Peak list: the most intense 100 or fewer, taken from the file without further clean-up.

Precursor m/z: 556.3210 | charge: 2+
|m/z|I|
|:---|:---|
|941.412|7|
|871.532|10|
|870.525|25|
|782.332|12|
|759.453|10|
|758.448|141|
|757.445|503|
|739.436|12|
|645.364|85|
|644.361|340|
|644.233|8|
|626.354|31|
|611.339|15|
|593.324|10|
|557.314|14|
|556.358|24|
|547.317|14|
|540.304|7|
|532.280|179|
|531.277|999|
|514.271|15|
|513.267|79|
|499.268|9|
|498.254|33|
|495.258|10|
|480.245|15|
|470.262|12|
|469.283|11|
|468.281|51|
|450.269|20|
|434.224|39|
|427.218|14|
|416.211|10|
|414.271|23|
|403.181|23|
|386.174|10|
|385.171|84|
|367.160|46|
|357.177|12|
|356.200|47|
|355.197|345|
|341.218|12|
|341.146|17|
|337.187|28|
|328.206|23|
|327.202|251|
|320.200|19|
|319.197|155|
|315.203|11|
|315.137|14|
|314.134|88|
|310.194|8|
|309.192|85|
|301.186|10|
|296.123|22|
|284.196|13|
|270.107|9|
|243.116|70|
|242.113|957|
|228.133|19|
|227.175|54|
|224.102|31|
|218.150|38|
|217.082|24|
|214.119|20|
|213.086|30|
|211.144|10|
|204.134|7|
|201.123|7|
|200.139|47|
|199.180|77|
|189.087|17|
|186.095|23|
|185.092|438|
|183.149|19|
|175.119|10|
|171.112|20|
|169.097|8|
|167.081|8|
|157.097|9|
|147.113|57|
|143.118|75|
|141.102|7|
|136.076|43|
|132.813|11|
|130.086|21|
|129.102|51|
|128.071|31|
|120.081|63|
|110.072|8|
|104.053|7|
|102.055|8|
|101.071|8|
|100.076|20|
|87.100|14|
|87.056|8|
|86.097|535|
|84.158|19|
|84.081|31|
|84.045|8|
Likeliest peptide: (fo)-VGGIIIPDTAK
Confidence: highly likely
Modified residues: formylation on the N-terminus | Calculated mass: 1110.6285 Da | Precursor mass error: -0.9 ppm | Share of listed intensity explained: 91% | Observed mass: 1110.627 Da | Residues whose order the peaks leave open: none
Peak annotations: immonium K-NH3 84.081, immonium L/I 86.097, immonium L/I 13C 87.100, a1 100.076, b1 128.071, y1-H2O 129.102, y1-NH3 130.086, internal GI-CO 143.118, y1 147.113, a2 157.097, b2-H2O 167.081, internal GI 171.112, internal IP-CO 183.149, b2 185.092, b2 13C 186.095, internal DT-CO 189.087, internal II-CO 199.180, y2-H2O 200.139, y2-NH3 201.123, internal IP 211.144, internal PD 213.086, a3 214.119, internal DT 217.082, y2 218.150, b3-H2O 224.102, internal II 227.175, internal GGI 228.133, b3 242.113, b3 13C 243.116, internal GII 284.196, internal PDT-H2O 296.123, y3-H2O 301.186, internal PDT 314.134, internal PDT 13C 315.137, y3 319.197, y3 13C 320.200, a4 327.202, a4 13C 328.206, b4-H2O 337.187, internal GGII 341.218, b4 355.197, b4 13C 356.200, internal PDTA 385.171, internal PDTA 13C 386.174, y4-H2O 416.211, internal IPDT 427.218, y4 434.224, b5-H2O 450.269, b5 468.281, b5 13C 469.283, y5-H2O 513.267, y5-H2O 13C 514.271, y5 531.277, y5 13C 532.280, p-H2O²⁺ 547.317, y6-H2O 626.354, y6 644.361, y6 13C 645.364, y7-H2O 739.436, y7 757.445, y7 13C 758.448, y7 13C2 759.453, y8 870.525, y8 13C 871.532

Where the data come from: Sample: Segatella baroniae B14. Experimental condition: strain: B14; material: cells; medium: M2-B. The peptides result from digestion with trypsin. Instrument: Q Exactive HF; fragmentation: HCD.